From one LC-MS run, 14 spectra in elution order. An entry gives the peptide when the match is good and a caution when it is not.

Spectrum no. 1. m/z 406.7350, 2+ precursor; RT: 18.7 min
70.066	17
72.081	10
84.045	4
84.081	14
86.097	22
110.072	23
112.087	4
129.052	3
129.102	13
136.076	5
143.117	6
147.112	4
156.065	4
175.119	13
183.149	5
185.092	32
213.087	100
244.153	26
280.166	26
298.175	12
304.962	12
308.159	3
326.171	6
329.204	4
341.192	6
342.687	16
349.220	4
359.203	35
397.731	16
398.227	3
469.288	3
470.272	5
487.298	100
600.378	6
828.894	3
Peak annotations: no ion series assigned
Possible sequences: unknown

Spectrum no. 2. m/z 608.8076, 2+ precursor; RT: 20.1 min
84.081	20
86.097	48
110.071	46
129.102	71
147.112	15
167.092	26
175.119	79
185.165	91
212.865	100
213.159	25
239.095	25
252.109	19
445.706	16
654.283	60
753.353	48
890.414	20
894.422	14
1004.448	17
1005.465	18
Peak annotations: 175.119 y1, 654.283 y5, 753.353 y6, 890.414 y7, 445.706 y7(2+), 1004.448 y8, 213.159 b2, 185.165 a2, 252.109 internal NH, 86.097 L/I immonium, 110.071 H immonium
Possible sequences:
* VLNHVYNSDR: 95%
Calculated monoisotopic mass: 1215.5996 Da
Explained intensity: 62%
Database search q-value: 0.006

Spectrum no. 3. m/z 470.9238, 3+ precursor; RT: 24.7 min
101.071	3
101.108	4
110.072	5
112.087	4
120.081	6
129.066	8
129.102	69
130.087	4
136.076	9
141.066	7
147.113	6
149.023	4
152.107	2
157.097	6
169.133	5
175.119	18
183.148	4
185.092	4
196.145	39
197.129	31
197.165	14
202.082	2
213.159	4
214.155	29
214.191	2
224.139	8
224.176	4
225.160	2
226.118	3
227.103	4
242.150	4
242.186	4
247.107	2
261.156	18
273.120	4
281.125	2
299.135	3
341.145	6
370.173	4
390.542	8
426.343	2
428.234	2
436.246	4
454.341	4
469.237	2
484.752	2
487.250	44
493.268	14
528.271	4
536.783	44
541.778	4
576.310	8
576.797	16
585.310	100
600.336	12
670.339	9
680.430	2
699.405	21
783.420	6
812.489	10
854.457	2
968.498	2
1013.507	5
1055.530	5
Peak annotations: 175.119 y1, 436.246 y7(2+), 493.268 y8(2+), 536.783 y9(2+), 585.310 y10(2+), 390.542 y10(3+), 242.150 b2, 428.234 y3-NH3, 670.339 y5-NH3, 783.420 y6-NH3, 854.457 y7-NH3, 968.498 y8-NH3, 484.752 y8-NH3(2+), 1055.530 y9-NH3, 528.271 y9-NH3(2+), 576.310 y10-H2O(2+), 576.797 y10-NH3(2+), 224.139 b2-H2O, 101.071 a1, 214.155 a2, 157.097 internal PS-CO, 185.092 internal PS, 202.082 internal SN, 273.120 internal SNA, 281.125 internal PSN-H2O, 299.135 internal PSN, 370.173 internal PSNA, 112.087 R-NH3 immonium
Possible sequences:
* QLPSNALNQNRR: 90%
Calculated monoisotopic mass: 1409.7488 Da
Explained intensity: 46%
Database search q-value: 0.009

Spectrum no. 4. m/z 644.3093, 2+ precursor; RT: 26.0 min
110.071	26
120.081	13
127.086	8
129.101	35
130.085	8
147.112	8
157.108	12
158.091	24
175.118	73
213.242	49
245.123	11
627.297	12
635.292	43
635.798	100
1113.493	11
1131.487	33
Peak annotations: no ion series assigned
Possible sequences: no confident match

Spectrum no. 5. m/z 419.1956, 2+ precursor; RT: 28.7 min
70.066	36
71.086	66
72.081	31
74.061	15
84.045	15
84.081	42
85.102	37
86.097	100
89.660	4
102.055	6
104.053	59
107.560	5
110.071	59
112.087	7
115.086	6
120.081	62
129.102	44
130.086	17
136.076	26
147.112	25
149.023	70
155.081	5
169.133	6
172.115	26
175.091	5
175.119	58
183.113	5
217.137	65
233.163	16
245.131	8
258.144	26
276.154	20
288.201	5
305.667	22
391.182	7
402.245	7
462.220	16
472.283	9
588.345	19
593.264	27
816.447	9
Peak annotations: 147.112 y1, 276.154 y2, 391.182 y3, 462.220 y4, 593.264 y5, 245.131 b2, 129.102 y1-H2O, 130.086 y1-NH3, 258.144 y2-H2O, 217.137 a2, 84.045 E-H2O immonium, 84.081 K-NH3 immonium, 86.097 L/I immonium, 102.055 E immonium, 104.053 M immonium
Possible sequences:
* MLMADEK: 90%
Calculated monoisotopic mass: 836.3772 Da
Explained intensity: 44%
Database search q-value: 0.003

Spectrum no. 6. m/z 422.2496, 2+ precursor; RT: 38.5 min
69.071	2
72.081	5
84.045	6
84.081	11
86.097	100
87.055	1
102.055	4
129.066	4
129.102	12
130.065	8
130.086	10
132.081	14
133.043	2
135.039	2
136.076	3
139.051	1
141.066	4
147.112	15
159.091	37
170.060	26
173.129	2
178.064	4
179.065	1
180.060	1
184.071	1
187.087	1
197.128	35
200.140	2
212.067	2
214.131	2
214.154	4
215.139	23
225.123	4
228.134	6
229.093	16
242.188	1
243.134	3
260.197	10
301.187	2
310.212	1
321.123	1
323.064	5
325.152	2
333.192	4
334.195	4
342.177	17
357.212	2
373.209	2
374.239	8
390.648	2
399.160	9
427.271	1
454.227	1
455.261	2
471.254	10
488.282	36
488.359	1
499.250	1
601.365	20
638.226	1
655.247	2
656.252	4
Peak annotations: 147.112 y1, 260.197 y2, 374.239 y3, 488.282 y4, 601.365 y5, 301.187 y5(2+), 243.134 b2, 129.102 y1-H2O, 130.086 y1-NH3, 242.188 y2-H2O, 357.212 y3-NH3, 471.254 y4-NH3, 225.123 b2-H2O, 102.055 a1, 215.139 a2, 200.140 internal IN-CO, 228.134 internal IN, 229.093 internal NN, 342.177 internal INN, 455.261 internal LINN, 84.045 E-H2O immonium, 84.081 K-NH3 immonium, 86.097 L/I immonium, 87.055 N immonium
Possible sequences:
* ELINNLK: 90%
Calculated monoisotopic mass: 842.4862 Da
Explained intensity: 61%
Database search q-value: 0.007

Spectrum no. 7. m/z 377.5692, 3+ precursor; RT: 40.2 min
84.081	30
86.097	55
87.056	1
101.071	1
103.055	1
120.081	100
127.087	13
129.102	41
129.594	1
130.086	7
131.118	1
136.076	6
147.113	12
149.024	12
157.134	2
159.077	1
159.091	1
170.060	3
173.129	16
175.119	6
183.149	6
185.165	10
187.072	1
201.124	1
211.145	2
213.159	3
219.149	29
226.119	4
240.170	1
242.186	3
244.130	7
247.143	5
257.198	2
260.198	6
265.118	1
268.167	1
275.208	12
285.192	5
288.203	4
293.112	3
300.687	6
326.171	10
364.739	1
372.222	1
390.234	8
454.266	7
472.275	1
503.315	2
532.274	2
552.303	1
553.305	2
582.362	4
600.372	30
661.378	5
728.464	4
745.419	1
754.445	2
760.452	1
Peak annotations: no ion series assigned
Possible sequences: unassigned

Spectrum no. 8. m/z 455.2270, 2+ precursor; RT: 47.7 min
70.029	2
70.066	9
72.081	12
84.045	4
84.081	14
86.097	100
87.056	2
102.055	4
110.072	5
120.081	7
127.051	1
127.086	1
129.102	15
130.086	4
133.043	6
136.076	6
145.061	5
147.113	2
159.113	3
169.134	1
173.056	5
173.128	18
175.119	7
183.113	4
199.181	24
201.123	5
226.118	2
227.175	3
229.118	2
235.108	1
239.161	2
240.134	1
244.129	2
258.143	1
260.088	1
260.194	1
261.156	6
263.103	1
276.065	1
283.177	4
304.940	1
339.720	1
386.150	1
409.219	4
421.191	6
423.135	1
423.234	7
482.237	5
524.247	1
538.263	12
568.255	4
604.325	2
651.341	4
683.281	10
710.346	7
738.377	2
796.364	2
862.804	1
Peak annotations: 147.113 y1, 261.156 y2, 421.191 y3, 568.255 y4, 683.281 y5, 796.364 y6, 227.175 b2, 129.102 y1-H2O, 130.086 y1-NH3, 244.129 y2-NH3, 199.181 a2, 201.123 internal LD-CO, 229.118 internal LD, 235.108 internal DF-CO, 263.103 internal DF, 423.135 internal DFC[Carbamidomethyl], 84.081 K-NH3 immonium, 86.097 L/I immonium, 87.056 N immonium, 120.081 F immonium, 133.043 C(cam) immonium
Possible sequences:
* LLDFC[Carbamidomethyl]NK: 95%
Calculated monoisotopic mass: 908.4426 Da
Explained intensity: 59%
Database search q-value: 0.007
Probable second peptide in the scan: DGSLDTFR [z=2] - 173.056 b2, 175.119 y1, 260.088 b3, 423.234 y3, 538.263 y4, 738.377 y6

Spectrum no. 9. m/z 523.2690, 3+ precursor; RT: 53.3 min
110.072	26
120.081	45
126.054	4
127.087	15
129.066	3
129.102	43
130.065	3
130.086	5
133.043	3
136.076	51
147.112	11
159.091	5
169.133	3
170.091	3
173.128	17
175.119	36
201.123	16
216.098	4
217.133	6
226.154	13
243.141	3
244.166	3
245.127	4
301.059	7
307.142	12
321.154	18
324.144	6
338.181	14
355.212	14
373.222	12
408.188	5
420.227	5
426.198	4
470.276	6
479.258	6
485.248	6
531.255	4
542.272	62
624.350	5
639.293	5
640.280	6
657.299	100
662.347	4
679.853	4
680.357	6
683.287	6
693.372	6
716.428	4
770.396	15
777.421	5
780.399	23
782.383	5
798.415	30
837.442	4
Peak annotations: no ion series assigned
Possible sequences: no confident match

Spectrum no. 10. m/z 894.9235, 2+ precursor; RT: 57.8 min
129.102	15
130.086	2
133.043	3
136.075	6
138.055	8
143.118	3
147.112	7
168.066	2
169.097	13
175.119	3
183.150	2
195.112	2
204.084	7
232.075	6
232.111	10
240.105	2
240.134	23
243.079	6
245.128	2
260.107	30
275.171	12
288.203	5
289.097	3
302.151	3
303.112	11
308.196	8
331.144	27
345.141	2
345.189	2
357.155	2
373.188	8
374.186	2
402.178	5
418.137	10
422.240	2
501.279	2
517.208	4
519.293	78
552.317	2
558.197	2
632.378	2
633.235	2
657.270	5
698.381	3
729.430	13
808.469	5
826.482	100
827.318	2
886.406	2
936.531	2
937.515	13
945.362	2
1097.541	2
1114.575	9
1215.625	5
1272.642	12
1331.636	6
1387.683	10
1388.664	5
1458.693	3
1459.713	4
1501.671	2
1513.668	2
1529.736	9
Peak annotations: no ion series assigned
Possible sequences: unidentified

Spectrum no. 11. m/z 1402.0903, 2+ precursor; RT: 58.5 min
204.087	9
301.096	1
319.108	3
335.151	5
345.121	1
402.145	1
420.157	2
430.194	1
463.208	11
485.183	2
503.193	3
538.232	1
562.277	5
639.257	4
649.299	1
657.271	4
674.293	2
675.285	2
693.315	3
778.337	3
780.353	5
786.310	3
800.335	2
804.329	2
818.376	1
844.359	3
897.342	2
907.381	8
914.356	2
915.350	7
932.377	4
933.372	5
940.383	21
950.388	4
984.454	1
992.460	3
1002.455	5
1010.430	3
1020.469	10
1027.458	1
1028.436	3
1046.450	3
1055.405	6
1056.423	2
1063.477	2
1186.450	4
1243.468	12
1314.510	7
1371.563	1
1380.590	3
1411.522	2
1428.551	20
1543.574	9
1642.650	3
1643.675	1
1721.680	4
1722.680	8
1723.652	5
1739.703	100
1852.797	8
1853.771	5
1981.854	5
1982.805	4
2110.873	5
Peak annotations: no ion series assigned
Possible sequences: not identified

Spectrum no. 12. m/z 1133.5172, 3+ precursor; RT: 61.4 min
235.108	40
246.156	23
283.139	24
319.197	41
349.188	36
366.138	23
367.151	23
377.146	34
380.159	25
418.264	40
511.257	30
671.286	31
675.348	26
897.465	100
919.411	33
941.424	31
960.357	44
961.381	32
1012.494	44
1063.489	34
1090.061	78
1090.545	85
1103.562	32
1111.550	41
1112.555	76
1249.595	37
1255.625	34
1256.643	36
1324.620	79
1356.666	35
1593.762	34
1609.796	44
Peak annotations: no ion series assigned
Possible sequences: unassigned

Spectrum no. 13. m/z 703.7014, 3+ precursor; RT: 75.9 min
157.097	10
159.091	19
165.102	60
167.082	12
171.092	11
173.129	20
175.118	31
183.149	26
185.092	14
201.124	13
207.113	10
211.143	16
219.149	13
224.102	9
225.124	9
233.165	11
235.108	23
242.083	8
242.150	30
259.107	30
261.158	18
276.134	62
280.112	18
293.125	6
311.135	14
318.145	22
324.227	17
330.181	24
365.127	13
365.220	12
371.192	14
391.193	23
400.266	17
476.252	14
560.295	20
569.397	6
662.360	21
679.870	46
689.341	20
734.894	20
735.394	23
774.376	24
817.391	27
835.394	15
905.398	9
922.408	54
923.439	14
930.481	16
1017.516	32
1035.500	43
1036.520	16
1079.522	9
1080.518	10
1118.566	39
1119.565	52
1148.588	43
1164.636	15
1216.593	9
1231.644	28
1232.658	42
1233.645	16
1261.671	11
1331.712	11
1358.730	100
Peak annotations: no ion series assigned
Possible sequences: no peptide assigned

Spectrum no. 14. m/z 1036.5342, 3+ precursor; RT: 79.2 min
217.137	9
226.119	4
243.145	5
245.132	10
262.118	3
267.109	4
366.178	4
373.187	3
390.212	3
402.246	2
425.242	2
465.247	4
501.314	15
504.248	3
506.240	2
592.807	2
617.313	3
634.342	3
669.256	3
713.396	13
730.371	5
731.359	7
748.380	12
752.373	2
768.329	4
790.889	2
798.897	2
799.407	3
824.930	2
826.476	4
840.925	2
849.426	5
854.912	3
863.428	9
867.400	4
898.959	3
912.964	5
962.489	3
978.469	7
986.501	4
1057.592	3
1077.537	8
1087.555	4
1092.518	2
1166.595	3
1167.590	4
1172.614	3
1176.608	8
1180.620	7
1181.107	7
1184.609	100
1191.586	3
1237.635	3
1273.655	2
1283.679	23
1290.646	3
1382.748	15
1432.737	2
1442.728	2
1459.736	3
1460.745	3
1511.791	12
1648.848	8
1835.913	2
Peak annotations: 402.246 y3, 501.314 y4, 713.396 y6, 826.476 y7, 986.501 y8, 1087.555 y9, 1184.609 y10, 592.807 y10(2+), 1283.679 y11, 1382.748 y12, 1511.791 y13, 1648.848 y14, 824.930 y14(2+), 1180.620 y20(2+), 1237.635 y21(2+), 245.132 b2, 506.240 b4, 634.342 b5, 748.380 b6, 1057.592 b9, 1172.614 b10, 1273.655 b11, 1459.736 b12, 730.371 b12(2+), 798.897 b13(2+), 863.428 b14(2+), 912.964 b15(2+), 962.489 b16(2+), 1166.595 y10-H2O, 1167.590 y10-NH3, 617.313 b5-NH3, 731.359 b6-NH3, 366.178 b6-NH3(2+), 1442.728 b12-NH3, 854.912 b14-NH3(2+), 217.137 a2, 243.145 internal NK, 262.118 internal FN, 267.109 internal HE, 390.212 internal FNK, 425.242 internal PLVD, 465.247 internal HEVV, 1460.745 b12 13C
Possible sequences:
* LMFNKNPLVDTWHEVVPTC[Carbamidomethyl]LPDVNLR: 99%
Calculated monoisotopic mass: 3106.5732 Da
Explained intensity: 81%
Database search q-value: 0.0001

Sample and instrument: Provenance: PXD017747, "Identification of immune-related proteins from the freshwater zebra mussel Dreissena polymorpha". This one is from Dreissena polymorpha. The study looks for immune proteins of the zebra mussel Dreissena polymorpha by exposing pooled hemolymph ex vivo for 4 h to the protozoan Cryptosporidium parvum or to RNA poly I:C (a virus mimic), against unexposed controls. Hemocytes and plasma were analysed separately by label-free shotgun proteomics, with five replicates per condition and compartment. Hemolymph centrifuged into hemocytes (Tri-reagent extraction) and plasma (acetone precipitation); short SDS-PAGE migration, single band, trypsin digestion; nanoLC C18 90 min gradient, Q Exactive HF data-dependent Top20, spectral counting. Protein digestion was performed with trypsin. The spectra were recorded on Q Exactive HF.